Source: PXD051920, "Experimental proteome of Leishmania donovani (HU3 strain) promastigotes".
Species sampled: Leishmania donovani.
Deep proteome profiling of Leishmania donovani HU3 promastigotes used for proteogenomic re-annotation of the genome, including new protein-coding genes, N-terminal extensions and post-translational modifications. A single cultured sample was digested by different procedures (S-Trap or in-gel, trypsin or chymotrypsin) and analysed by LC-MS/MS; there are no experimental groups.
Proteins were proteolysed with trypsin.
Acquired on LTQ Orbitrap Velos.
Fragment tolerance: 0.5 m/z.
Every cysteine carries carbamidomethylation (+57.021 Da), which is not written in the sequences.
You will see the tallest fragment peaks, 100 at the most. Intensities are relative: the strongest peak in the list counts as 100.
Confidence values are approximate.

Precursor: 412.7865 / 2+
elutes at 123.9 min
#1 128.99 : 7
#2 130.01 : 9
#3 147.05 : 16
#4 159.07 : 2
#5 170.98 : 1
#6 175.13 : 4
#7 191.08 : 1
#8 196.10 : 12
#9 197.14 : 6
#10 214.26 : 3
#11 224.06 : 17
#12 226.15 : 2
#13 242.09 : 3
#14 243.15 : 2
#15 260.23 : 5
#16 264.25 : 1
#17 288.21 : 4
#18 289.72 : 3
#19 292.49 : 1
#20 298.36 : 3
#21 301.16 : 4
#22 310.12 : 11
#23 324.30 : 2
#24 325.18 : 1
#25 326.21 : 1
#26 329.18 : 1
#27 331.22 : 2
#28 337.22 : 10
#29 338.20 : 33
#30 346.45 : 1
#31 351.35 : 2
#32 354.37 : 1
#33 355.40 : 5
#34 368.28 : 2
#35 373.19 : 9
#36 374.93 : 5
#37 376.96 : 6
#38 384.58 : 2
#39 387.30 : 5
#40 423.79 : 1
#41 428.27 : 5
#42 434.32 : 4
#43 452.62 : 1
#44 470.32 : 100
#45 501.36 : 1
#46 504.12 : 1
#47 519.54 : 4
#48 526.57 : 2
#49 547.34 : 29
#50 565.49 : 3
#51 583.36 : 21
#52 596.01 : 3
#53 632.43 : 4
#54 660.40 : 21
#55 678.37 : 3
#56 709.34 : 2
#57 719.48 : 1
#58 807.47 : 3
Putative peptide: QLLPLIK
ID confidence: 0.99
Mods: none; Mass error: +6.4 ppm; Bonds covered: 5 of 6; Precursor neutral mass: 823.558 Da; Residues whose order the peaks leave open: Q1-L2
Assignments: 128.99 -> y1-H2O | 130.01 -> y1-NH3 | 147.05 -> y1 | 214.26 -> a2 | 224.06 -> b2-H2O | 242.09 -> b2 | 260.23 -> y2 | 337.22 -> b3-H2O | 338.20 -> b3-NH3 | 373.19 -> y3 | 434.32 -> b4-H2O | 470.32 -> y4 | 547.34 -> b5-H2O | 583.36 -> y5 | 660.40 -> b6-H2O